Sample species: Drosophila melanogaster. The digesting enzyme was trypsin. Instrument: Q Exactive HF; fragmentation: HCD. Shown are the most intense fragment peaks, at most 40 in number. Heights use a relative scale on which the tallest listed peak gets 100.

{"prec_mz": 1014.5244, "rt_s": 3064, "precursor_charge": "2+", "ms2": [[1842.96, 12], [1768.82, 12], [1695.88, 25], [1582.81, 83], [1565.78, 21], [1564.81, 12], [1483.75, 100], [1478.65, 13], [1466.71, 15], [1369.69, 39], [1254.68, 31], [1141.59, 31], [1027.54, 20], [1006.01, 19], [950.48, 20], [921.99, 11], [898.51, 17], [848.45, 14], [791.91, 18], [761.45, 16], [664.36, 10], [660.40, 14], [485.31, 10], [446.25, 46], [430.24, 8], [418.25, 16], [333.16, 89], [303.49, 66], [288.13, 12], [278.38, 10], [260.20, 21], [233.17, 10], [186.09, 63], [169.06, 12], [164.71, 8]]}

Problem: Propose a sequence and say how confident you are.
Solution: GQFIVNDLNEHTTLGELK (near certain, 99%)

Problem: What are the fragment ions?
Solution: 1483.75 y13, 333.16 b3, 1582.81 b14, 186.09 b2, 1369.69 y12, 1141.59 y10, 1254.68 y11, 1695.88 y15, 260.20 y2, 1565.78 b14-NH3, 1027.54 y9, 1006.01 parent-NH3++, 791.91 b14++, 898.51 y8, 761.45 y7, 1466.71 y13-NH3, 848.45 y15++, 660.40 y6, 169.06 b2-NH3, 1564.81 y14-H2O, 1842.96 y16, 921.99 y16++

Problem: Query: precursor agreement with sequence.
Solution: The theoretical value, m/z 1014.5235, yields a relative error of +0.9 ppm.

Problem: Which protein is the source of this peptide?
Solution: Ubiquitin thioesterase Otu1 (Yod1, Q9VRJ9), residues 14 to 31.